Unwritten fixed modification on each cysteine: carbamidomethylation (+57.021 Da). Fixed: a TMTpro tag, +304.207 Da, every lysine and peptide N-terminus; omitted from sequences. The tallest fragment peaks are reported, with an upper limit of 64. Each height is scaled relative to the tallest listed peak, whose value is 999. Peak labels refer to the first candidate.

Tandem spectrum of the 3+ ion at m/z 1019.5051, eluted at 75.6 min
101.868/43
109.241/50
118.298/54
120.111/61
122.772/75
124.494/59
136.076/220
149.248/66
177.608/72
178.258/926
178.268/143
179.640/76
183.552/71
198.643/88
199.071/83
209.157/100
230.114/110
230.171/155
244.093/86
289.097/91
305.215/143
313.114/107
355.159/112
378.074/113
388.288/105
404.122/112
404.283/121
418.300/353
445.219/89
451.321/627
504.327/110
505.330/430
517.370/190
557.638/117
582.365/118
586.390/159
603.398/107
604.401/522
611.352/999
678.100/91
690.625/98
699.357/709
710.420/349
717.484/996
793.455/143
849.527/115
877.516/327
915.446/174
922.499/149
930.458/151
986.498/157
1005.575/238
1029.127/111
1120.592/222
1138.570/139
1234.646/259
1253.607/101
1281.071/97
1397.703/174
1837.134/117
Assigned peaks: 136.076 (Imm-Y), 230.114 (TQ internal), 244.093 (QD internal), 289.097 (CQ internal), 305.215 (whole tag), 404.122 (CQD internal), 418.300 (b1), 451.321 (y1), 505.330 (b2), 586.390 (b3-H2O), 604.401 (b3), 611.352 (y2), 710.420 (y3), 717.484 (b4), 793.455 (y4-CH4SO), 877.516 (b5), 922.499 (y5-CH4SO), 986.498 (y5), 1005.575 (b6), 1120.592 (b7), 1138.570 (y7-CH4SO), 1234.646 (b8), 1253.607 (y8-CH4SO), 1397.703 (b9)
Likeliest peptide: LSVLCQDNYLTQDSEEM[Oxidation]VCK
Conf.: 99%
PTMs: oxidation on M17; Precursor mass error: +4.5 ppm; Cleavages seen: 13 of 19; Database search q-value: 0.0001; Protein: Complement factor H (Cfh, P06909); Residues: 832-851; Organism: Mus musculus; Measured neutral mass: 3055.493 Da

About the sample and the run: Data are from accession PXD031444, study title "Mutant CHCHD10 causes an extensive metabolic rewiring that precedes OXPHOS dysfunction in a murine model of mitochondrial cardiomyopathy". Organism(s): Mus musculus. Sample details: material: heart. Protein digestion was performed with trypsin. The instrument in this experiment was Orbitrap Fusion Lumos; ions were fragmented by HCD.